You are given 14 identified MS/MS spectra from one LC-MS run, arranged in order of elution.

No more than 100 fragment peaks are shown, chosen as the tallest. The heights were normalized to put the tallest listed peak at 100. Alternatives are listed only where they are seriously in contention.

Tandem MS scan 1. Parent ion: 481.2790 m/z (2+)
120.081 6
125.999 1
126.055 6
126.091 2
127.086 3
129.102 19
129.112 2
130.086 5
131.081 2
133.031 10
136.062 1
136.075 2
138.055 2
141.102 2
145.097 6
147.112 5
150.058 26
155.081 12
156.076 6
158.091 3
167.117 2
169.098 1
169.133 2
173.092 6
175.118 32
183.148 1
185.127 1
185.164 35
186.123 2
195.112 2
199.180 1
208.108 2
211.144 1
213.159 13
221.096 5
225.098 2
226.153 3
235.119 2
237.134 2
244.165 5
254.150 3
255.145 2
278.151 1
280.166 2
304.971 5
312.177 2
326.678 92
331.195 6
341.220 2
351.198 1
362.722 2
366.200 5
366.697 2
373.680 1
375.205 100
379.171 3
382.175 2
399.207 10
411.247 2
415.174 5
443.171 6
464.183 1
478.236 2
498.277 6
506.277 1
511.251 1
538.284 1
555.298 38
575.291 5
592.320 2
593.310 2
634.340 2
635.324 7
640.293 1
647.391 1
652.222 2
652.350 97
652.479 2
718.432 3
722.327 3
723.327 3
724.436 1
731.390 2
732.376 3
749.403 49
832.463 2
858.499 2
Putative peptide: VLPPGVSHR [near certain]
Identified fragments: y(1) (175.118), y(2) (312.177), y(3) (399.207), y(4) (498.277), y(5) (555.298), y(5)(2+) (278.151), y(6) (652.350), y(6)(2+) (326.678), y(7) (749.403), y(7)(2+) (375.205), b(2) (213.159), y(1)-NH3 (158.091), y(6)-H2O (634.340), y(6)-NH3 (635.324), y(7)-H2O (731.390), y(7)-NH3 (732.376), y(7)-H2O(2+) (366.200), a(2) (185.164), PG-CO internal (127.086), PG internal (155.081), PP-CO internal (167.117), LP-CO internal (183.148), PP internal (195.112), LP internal (211.144), SH internal (225.098), PGV internal (254.150), PPGV internal (351.198), PGVSH internal (478.236), PPGVSH internal (575.291), R immonium (129.112)

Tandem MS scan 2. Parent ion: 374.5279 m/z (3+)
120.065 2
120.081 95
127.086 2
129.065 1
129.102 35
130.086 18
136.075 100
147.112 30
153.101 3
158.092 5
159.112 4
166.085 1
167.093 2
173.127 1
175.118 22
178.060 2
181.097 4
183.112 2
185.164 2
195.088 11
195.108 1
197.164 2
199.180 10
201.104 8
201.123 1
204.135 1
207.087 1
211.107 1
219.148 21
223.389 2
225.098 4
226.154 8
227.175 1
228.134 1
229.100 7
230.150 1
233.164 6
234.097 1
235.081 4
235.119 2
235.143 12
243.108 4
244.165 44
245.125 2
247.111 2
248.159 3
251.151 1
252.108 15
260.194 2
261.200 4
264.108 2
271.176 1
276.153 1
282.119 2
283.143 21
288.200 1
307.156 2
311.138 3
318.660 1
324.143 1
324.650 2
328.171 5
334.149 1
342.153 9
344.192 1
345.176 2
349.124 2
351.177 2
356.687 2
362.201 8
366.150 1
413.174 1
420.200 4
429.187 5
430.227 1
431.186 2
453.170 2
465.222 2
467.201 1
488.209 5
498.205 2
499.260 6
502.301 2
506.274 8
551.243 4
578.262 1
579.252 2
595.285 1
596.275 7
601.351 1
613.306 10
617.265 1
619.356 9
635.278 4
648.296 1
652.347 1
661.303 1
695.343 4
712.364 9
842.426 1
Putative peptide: VYFVNHNTK [near certain]
Identified fragments: y(1) (147.112), y(2) (248.159), y(3) (362.201), y(4) (499.260), y(5) (613.306), y(5)(2+) (307.156), y(6) (712.364), y(6)(2+) (356.687), y(7)(2+) (430.227), y(1)-H2O (129.102), y(1)-NH3 (130.086), y(2)-H2O (230.150), y(3)-H2O (344.192), y(3)-NH3 (345.176), y(5)-H2O (595.285), y(5)-NH3 (596.275), y(6)-NH3 (695.343), y(7)-NH3 (842.426), b(2)-H2O (245.125), a(2) (235.143), NH internal (252.108), YF-CO internal (283.143), YF internal (311.138), VNH internal (351.177), NHN internal (366.150), VNHN internal (465.222), NHNT internal (467.201), F immonium (120.081), Y immonium (136.075)

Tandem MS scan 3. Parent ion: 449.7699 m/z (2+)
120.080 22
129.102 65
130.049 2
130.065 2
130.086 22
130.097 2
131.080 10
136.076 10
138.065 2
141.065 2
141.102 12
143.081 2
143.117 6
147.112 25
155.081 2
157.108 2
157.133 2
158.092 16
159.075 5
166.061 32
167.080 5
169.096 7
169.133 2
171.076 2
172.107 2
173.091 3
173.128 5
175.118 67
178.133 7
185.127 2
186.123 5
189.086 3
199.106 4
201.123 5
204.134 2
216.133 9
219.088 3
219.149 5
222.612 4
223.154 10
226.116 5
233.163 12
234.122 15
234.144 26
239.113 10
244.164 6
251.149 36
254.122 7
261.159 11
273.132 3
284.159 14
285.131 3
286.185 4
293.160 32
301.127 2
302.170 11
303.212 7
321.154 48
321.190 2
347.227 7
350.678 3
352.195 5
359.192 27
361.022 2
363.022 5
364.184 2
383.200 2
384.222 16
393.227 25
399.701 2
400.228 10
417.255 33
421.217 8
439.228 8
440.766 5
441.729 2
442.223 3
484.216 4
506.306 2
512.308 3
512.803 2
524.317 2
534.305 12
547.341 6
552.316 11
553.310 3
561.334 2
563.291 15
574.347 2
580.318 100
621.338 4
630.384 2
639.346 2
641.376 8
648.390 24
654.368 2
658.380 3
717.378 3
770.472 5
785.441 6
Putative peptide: IHTSLLSK [near certain]
Identified fragments: y(1) (147.112), y(2) (234.144), y(3) (347.227), y(5) (547.341), y(6) (648.390), y(7) (785.441), y(7)(2+) (393.227), b(2) (251.149), b(3) (352.195), b(4) (439.228), b(5) (552.316), y(1)-H2O (129.102), y(1)-NH3 (130.086), y(2)-H2O (216.133), y(6)-H2O (630.384), y(7)-H2O(2+) (384.222), b(4)-H2O (421.217), b(5)-H2O (534.305), a(2) (223.154), a(5) (524.317), prec-H2O(2+) (440.766), TSL-H2O internal (284.159), TSL internal (302.170)

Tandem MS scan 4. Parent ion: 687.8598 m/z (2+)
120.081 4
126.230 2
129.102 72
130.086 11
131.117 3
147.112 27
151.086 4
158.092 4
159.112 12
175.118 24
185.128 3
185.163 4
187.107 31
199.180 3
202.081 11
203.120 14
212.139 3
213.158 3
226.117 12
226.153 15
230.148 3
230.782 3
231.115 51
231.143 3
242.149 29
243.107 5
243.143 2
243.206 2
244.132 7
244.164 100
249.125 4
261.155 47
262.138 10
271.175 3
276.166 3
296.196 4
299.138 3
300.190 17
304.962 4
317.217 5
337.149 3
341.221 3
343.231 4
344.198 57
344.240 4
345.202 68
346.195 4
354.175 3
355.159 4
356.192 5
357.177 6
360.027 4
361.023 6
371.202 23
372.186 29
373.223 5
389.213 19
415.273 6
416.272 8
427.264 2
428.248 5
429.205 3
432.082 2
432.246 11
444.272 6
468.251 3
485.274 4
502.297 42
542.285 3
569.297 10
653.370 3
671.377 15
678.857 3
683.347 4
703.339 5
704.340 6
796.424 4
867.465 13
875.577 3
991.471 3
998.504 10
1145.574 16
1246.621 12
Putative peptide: KTFMALNHGLDK [very likely]
Identified fragments: y(1) (147.112), y(2) (262.138), y(4) (432.246), y(5) (569.297), y(6) (683.347), y(7) (796.424), y(8) (867.465), y(9) (998.504), y(10) (1145.574), y(11) (1246.621), b(2) (230.148), y(1)-H2O (129.102), y(1)-NH3 (130.086), b(2)-H2O (212.139), prec-H2O(2+) (678.857), F immonium (120.081)

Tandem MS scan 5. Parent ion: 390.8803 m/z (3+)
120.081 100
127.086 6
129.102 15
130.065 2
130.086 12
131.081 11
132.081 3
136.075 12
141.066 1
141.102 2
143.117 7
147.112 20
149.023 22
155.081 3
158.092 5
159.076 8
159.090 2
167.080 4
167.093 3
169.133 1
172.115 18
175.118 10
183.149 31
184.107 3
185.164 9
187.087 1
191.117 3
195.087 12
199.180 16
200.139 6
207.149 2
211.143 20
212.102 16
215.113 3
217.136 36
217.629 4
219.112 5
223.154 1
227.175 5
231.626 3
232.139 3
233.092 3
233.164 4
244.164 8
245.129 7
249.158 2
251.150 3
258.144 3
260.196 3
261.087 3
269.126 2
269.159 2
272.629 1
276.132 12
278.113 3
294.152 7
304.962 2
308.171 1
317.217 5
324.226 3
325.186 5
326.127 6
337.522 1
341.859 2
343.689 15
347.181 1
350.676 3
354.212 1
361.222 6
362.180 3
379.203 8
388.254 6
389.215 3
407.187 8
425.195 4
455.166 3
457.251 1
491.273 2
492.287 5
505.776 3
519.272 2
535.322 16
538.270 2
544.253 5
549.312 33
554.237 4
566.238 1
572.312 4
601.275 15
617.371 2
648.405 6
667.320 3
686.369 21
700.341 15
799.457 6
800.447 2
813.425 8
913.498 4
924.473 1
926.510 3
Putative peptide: FPLLVGHMEK [near certain]
Identified fragments: y(1) (147.112), y(4) (544.253), y(4)(2+) (272.629), y(5) (601.275), y(6) (700.341), y(6)(2+) (350.676), y(7) (813.425), y(8) (926.510), y(9)(3+) (341.859), b(2) (245.129), y(1)-H2O (129.102), y(1)-NH3 (130.086), y(2)-H2O (258.144), a(2) (217.136), VGH internal (294.152), PLL internal (324.226), GHM internal (326.127), VGHM internal (425.195), GHME internal (455.166), PLLVGH internal (617.371), F immonium (120.081)

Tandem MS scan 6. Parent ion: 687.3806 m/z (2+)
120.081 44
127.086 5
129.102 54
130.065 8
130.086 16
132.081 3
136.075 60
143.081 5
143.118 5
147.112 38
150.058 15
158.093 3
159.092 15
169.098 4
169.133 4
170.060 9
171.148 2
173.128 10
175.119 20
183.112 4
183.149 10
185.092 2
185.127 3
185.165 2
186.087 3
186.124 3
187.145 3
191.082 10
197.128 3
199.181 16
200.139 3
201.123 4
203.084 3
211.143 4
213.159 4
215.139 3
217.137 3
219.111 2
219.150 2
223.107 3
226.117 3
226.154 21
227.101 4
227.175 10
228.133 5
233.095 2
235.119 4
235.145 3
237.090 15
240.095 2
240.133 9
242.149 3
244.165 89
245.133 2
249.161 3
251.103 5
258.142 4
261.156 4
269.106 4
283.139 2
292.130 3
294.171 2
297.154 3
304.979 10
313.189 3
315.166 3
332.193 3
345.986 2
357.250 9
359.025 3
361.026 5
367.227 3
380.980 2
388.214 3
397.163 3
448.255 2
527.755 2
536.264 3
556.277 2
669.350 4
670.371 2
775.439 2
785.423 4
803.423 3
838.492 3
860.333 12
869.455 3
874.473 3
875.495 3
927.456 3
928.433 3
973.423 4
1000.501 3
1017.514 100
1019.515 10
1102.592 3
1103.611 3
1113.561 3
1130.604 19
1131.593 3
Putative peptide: MTFRPGLVDLPK [near certain]
Identified fragments: y(1) (147.112), y(2) (244.165), y(3) (357.250), b(2) (233.095), b(4) (536.264), b(7) (803.423), b(9) (1017.514), b(10) (1130.604), y(1)-H2O (129.102), y(1)-NH3 (130.086), y(2)-H2O (226.154), b(9)-NH3 (1000.501), F immonium (120.081)

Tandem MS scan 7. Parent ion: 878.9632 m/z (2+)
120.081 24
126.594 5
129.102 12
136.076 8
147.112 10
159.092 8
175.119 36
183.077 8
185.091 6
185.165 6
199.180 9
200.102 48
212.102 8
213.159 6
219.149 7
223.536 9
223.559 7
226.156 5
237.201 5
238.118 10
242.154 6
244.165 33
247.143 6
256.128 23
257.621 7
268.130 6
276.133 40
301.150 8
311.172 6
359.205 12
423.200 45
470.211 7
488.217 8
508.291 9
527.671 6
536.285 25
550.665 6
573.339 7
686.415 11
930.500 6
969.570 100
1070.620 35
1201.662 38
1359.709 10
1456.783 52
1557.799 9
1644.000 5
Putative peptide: AQTPSAMTPSVITLPSR [near certain]
Identified fragments: y(1) (175.119), y(3) (359.205), y(5) (573.339), y(6) (686.415), y(9) (969.570), y(10) (1070.620), y(11) (1201.662), y(13) (1359.709), y(14) (1456.783), b(2) (200.102), b(3) (301.150), b(2)-NH3 (183.077), PS internal (185.091), VI-CO internal (185.165), VI internal (213.159), PSA-H2O internal (238.118), PSA internal (256.128), PSAMT internal (488.217)

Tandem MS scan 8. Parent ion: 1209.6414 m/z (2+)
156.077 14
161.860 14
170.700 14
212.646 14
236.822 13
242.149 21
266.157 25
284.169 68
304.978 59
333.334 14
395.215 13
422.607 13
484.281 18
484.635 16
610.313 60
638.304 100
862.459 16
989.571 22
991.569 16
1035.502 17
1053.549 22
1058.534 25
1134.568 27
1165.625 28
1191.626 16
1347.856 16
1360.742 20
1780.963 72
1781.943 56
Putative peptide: GLAMQHPATQVLIGTDSITSLHK [very likely]
Identified fragments: y(2) (284.169), y(4) (484.281), y(10) (1058.534), y(17) (1780.963), b(3) (242.149), b(6) (638.304), b(10) (1035.502), b(11) (1134.568), b(13) (1360.742), y(2)-H2O (266.157), a(6) (610.313)

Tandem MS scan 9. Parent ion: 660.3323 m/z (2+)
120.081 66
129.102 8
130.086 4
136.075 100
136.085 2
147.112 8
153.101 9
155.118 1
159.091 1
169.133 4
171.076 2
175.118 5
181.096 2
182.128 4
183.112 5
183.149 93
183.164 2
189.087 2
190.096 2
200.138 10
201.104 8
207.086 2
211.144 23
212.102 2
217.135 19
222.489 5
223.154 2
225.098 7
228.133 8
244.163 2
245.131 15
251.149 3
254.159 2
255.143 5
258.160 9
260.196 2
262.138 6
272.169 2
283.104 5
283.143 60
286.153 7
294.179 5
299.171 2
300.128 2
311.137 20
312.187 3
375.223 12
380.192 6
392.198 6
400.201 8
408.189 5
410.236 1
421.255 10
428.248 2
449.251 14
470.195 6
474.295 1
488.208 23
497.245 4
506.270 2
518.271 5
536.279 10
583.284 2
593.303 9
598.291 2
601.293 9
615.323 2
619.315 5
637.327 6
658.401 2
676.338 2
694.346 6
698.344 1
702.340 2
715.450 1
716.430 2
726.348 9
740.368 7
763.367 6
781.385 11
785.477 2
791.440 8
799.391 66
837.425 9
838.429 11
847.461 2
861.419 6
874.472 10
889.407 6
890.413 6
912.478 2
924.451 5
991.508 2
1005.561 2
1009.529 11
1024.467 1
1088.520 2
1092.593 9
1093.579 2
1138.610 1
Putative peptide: FYPIPTLHSTGS [near certain]
Identified fragments: y(5) (488.208), y(6) (601.293), y(7) (702.340), y(8) (799.391), y(8)(2+) (400.201), y(9) (912.478), y(10) (1009.529), b(2) (311.137), b(3) (408.189), y(5)-H2O (470.195), y(6)-H2O (583.284), y(8)-H2O (781.385), y(10)-H2O (991.508), a(2) (283.143), a(3) (380.192), ST-H2O internal (171.076), PI-CO internal (183.149), ST internal (189.087), HS-H2O internal (207.086), PI internal (211.144), LH-CO internal (223.154), HS internal (225.098), LH internal (251.149), PTLH internal (449.251), PTLHS internal (536.279), PTLHST internal (637.327), F immonium (120.081), Y immonium (136.075)

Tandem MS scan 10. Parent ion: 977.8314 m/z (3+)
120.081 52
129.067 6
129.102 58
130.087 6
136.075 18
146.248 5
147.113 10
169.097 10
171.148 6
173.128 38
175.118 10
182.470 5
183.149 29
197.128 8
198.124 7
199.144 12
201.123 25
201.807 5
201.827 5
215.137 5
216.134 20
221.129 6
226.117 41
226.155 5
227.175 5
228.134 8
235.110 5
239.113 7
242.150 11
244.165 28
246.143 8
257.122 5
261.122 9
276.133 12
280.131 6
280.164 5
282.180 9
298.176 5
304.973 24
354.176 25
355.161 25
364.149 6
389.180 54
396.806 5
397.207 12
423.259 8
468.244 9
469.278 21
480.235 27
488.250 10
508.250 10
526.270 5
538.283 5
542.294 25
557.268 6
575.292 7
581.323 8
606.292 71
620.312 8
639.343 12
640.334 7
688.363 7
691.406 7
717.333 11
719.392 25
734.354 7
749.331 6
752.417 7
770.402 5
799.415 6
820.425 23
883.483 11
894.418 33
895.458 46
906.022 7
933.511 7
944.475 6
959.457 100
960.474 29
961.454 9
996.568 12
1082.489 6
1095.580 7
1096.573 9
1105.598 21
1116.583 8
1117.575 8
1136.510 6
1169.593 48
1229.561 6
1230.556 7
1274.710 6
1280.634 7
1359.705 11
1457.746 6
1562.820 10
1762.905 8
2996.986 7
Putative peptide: SLSKPQEILTFDFQQPIPQQPM[Oxidation]QSK [very likely]
Identified fragments: y(1) (147.113), y(5) (606.292), y(6) (734.354), y(8) (959.457), y(8)(2+) (480.235), y(10) (1169.593), b(2) (201.123), b(7) (770.402), b(8) (883.483), b(9) (996.568), b(12) (1359.705), b(15) (1762.905), y(1)-H2O (129.102), y(1)-NH3 (130.087), y(2)-H2O (216.134), y(5)-CH4SO (542.294), y(6)-NH3 (717.333), y(8)-CH4SO (895.458), y(10)-CH4SO (1105.598), y(11)-NH3 (1280.634), y(11)-H2O(2+) (640.334), a(2) (173.128), QQP internal (354.176), PQE internal (355.161), TFD internal (364.149), PQEI internal (468.244), PQEIL internal (581.323), F immonium (120.081)

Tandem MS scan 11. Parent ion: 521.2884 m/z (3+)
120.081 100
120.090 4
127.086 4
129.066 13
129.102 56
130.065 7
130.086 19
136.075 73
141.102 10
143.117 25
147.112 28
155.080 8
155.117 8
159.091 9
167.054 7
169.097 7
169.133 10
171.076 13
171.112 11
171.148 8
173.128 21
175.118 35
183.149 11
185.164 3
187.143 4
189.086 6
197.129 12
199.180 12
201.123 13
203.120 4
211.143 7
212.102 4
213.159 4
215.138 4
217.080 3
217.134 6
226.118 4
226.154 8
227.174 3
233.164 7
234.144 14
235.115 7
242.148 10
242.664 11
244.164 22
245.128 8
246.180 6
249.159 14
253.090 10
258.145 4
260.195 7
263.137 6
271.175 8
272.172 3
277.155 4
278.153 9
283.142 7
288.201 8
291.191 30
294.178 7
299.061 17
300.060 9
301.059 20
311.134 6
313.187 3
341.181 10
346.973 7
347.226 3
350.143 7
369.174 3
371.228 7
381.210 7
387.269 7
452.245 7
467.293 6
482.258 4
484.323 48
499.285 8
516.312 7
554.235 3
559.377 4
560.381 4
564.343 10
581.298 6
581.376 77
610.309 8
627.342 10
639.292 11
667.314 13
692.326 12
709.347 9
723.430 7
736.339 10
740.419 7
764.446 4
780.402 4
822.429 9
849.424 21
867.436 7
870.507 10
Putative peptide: KELQQLLQEAFSK [near certain]
Identified fragments: y(1) (147.112), y(2) (234.144), y(3) (381.210), y(4) (452.245), y(5) (581.298), y(6) (709.347), y(7) (822.429), b(2) (258.145), b(3) (371.228), b(4) (499.285), b(5) (627.342), b(6) (740.419), y(1)-H2O (129.102), y(1)-NH3 (130.086), y(6)-NH3 (692.326), b(4)-NH3 (482.258), b(5)-NH3 (610.309), F immonium (120.081)

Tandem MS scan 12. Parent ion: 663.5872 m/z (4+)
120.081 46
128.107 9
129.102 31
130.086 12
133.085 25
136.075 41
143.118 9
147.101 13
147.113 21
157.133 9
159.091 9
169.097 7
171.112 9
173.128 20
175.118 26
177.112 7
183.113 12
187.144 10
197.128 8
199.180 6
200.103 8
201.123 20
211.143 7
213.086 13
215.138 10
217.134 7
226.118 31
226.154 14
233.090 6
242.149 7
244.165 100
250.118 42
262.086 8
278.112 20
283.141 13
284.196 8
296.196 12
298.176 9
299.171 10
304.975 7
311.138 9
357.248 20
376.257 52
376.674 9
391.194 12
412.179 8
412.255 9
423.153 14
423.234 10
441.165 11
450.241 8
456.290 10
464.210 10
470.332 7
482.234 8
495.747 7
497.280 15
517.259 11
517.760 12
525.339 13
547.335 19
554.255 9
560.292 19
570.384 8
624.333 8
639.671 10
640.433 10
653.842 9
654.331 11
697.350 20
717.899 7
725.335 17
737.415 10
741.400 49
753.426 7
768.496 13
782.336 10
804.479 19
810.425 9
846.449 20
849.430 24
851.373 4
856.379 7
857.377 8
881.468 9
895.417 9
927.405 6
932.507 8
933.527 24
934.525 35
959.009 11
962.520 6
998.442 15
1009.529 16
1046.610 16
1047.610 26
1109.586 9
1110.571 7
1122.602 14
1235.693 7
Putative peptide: TC[Carbamidomethyl]SSLSVPQGEAAQLLQALHHFTR [near certain]
Identified fragments: y(1) (175.118), y(3) (423.234), y(4) (560.292), y(5) (697.350), y(6) (810.425), y(7) (881.468), y(8) (1009.529), y(9) (1122.602), y(10) (1235.693), y(12)(2+) (717.899), y(13)(2+) (753.426), y(15)(2+) (846.449), y(17)(2+) (959.009), y(17)(3+) (639.671), b(2) (262.086), F immonium (120.081)

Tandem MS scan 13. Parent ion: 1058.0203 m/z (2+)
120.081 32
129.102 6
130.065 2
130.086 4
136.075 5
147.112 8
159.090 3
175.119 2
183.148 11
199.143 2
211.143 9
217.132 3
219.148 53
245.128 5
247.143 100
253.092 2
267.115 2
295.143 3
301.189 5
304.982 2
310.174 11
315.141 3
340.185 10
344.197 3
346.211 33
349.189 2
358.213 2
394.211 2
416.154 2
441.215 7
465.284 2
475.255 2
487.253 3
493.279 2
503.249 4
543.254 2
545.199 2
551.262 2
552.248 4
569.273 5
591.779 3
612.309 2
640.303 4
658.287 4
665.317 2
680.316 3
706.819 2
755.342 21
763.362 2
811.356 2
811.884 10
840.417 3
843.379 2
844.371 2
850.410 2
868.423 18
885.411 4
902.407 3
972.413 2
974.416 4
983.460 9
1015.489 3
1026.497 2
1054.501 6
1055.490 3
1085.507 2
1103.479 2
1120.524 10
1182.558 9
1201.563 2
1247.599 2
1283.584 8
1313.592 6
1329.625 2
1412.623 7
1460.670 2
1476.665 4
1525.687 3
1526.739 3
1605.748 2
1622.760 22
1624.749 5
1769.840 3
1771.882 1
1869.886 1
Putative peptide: FVVFPIEYHDIWQMYK [near certain]
Identified fragments: y(1) (147.112), y(2) (310.174), y(3) (441.215), y(4) (569.273), y(7) (983.460), y(8) (1120.524), y(9) (1283.584), y(10) (1412.623), y(10)(2+) (706.819), y(11)(2+) (763.362), y(12) (1622.760), y(12)(2+) (811.884), y(13) (1769.840), y(13)(2+) (885.411), b(2) (247.143), b(3) (346.211), b(4) (493.279), b(10) (1247.599), y(1)-H2O (129.102), y(1)-NH3 (130.086), y(4)-H2O (551.262), y(4)-NH3 (552.248), y(12)-NH3 (1605.748), a(2) (219.148), a(4) (465.284), PI-CO internal (183.148), VV internal (199.143), PI internal (211.143), FP-CO internal (217.132), FP internal (245.128), HD internal (253.092), WQ internal (315.141), PIE internal (340.185), VFP internal (344.197), FPI internal (358.213), YHD internal (416.154), FPIE internal (487.253), PIEY internal (503.249), IEYH internal (543.254), EYHD internal (545.199), PIEYH internal (640.303), F immonium (120.081), Y immonium (136.075), W immonium (159.090)

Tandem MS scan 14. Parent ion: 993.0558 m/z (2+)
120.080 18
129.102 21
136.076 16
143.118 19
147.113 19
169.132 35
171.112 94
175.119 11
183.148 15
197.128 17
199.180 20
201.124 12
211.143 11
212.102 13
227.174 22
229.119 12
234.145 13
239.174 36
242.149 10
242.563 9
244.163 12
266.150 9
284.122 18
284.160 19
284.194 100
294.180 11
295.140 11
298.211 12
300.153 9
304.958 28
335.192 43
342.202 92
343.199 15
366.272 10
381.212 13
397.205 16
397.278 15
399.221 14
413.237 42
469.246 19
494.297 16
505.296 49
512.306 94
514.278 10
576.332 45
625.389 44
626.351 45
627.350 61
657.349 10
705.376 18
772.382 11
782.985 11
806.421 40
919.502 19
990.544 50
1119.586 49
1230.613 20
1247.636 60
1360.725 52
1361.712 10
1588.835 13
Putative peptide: AVILDLLQEALTEAGLTSK [near certain]
Identified fragments: y(1) (147.113), y(2) (234.145), y(3) (335.192), y(5) (505.296), y(6) (576.332), y(7) (705.376), y(8) (806.421), y(9) (919.502), y(10) (990.544), y(11) (1119.586), y(12) (1247.636), y(13) (1360.725), y(15) (1588.835), b(2) (171.112), b(3) (284.194), b(4) (397.278), b(5) (512.306), b(6) (625.389), y(1)-H2O (129.102), y(12)-NH3 (1230.613), b(5)-H2O (494.297), a(2) (143.118), IL-CO internal (199.180), LD-CO internal (201.124), IL internal (227.174), LD internal (229.119), LQ internal (242.149), ILD internal (342.202)

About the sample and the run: Organism: Mus musculus. The sample: material: male germ cells; fraction: fraction 5. The sample was digested using trypsin. Instrument and fragmentation method: Q Exactive HF, HCD.